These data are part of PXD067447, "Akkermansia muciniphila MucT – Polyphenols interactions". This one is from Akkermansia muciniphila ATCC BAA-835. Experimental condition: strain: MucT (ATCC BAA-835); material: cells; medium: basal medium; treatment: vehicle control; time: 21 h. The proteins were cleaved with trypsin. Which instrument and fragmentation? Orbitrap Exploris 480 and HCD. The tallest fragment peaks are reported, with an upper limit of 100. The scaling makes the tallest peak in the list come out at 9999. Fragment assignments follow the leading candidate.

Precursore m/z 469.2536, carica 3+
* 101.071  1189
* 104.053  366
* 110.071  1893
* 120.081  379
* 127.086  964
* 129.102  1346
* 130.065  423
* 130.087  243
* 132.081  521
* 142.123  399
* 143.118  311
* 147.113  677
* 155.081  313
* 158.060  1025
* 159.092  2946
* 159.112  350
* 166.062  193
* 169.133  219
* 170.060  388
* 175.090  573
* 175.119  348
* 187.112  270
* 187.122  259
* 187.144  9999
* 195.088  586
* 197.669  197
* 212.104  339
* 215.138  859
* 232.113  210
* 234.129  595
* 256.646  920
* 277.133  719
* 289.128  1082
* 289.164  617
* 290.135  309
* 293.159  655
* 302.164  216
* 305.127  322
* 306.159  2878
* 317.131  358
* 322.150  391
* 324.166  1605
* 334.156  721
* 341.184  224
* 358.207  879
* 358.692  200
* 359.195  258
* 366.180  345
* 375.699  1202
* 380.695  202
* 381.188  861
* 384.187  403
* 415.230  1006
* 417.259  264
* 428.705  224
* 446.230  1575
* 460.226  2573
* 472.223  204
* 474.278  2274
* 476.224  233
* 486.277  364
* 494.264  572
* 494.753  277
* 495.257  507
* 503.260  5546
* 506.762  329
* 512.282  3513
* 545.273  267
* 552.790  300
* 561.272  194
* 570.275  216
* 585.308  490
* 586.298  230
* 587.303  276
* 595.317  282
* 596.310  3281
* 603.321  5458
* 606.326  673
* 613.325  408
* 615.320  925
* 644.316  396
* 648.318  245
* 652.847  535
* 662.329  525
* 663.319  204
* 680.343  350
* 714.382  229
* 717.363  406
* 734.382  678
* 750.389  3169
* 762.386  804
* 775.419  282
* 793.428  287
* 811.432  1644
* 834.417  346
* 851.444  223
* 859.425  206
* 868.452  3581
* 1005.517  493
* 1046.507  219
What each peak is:
* 147.11 = y1 +K
* 358.21 = y3 +PN
* 415.23 = y4 +G
* 512.28 = y5 +P
* 256.65 = y5^2
* 613.33 = y6 +T
* 714.38 = y7 +T
* 811.43 = y8 +P
* 868.45 = y9 +G
* 1005.52 = y10 +H
* 503.26 = y10^2
* 552.79 = y11^2 +V
* 596.31 = y12^2 +S
* 652.85 = y13^2 +I
* 215.14 = b2 +TI
* 595.32 = b6
* 793.43 = b8 +PT
* 129.10 = y1-H2O
* 130.09 = y1-NH3
* 341.18 = y3-NH3
* 495.26 = y5-NH3
* 494.26 = y10-H2O^2
* 494.75 = y10-NH3^2
* 587.30 = y12-H2O^2
* 775.42 = b8-H2O
* 187.14 = a2
* 127.09 = int. GP-CO
* 155.08 = int. GP
* 195.09 = int. HG
* 212.10 = int. PN
* 324.17 = int. SVH
* 366.18 = int. PGPN
* 381.19 = int. SVHG
* 110.07 = imm. H
Interpretation: TISVHGPTTPGPNK - 99%
Mods: none
Formula: C61H100N18O20
Explained intensity: 50%
Bonds covered: 12 of 13
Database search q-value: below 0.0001
Taxon: Akkermansia muciniphila
Measured neutral mass: 1404.739 Da
Residues the ladder does not order: P12-N13